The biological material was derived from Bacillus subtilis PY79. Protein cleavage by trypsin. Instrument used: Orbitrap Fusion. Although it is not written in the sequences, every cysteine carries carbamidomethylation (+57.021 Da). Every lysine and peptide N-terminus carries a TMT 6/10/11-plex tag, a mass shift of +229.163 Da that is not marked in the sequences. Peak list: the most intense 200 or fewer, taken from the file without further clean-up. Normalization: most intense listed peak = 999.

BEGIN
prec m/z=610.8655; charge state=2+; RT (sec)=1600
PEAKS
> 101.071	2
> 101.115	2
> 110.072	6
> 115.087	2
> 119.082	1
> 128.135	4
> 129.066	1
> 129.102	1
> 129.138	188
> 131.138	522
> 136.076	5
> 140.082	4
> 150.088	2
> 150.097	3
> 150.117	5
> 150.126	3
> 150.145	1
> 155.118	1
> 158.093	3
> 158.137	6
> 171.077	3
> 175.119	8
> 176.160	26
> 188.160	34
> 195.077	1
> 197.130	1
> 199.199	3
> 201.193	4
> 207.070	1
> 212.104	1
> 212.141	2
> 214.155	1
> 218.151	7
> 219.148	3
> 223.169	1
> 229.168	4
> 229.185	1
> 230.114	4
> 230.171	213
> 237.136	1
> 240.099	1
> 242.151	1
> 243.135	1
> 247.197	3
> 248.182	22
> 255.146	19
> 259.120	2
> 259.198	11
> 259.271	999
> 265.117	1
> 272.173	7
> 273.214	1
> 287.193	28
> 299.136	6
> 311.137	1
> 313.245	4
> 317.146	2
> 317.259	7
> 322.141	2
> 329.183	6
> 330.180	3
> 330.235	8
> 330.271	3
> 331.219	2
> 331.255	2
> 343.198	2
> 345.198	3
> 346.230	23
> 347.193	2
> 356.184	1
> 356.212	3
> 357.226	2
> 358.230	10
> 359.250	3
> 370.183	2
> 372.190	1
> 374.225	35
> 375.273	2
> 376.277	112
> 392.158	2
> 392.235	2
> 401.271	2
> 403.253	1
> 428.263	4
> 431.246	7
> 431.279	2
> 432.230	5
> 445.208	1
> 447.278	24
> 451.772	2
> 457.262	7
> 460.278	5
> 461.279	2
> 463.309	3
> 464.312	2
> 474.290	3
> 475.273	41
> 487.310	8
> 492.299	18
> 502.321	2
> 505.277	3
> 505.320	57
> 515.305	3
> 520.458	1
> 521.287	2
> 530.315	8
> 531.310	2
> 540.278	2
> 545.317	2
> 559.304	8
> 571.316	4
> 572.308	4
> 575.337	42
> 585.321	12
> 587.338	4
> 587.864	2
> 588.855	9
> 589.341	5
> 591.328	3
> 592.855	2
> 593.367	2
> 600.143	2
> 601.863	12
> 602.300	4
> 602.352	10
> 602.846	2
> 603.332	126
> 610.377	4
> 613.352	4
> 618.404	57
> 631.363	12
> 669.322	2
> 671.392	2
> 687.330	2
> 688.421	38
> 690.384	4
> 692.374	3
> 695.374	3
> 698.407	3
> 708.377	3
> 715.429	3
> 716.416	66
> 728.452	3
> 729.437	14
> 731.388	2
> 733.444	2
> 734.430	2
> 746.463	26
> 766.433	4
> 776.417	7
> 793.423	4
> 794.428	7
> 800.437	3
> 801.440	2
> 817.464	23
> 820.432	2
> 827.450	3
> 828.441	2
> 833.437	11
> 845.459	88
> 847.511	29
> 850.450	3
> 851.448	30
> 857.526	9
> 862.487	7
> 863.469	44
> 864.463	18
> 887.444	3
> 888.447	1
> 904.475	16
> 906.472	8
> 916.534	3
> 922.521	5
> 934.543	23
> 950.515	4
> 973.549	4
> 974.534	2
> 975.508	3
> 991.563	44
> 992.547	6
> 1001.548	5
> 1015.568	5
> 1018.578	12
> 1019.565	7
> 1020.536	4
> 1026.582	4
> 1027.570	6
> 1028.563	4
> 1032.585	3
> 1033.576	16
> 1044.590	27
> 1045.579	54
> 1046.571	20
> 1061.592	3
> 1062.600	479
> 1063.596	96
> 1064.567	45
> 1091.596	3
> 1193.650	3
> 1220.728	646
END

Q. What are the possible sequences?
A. {"GSTQLEK": "99%"}

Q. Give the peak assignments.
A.
101.07 Q immonium
128.14 reporter ion
129.14 reporter ion
131.14 reporter ion
230.17 tag ion
259.20 a1
287.19 b1
299.14 internal STQ-18
317.15 internal STQ
343.20 internal TQL
346.23 a2
356.21 b2-18
359.25 y1-17
374.23 b2
376.28 y1
447.28 a3
457.26 b3-18
475.27 b3
487.31 y2-18
505.32 y2
575.34 a4
585.32 b4-18
601.86 prec-18^2
602.35 prec-17^2
603.33 b4
618.40 y3
688.42 a5
698.41 b5-18
716.42 b5
728.45 y4-18
729.44 y4-17
746.46 y4
817.46 a6
827.45 b6-18
845.46 b6
847.51 y5
916.53 y6-18
934.54 y6
1220.73 prec
Likely also present: QATTYGVPR (2+), giving y1 175.12, y2 272.17, y4 428.26, b3 530.32, y5 591.33, b4 631.36, y6 692.37, y7 793.42, b5 794.43, b6 851.45, y8 864.46, b7 950.52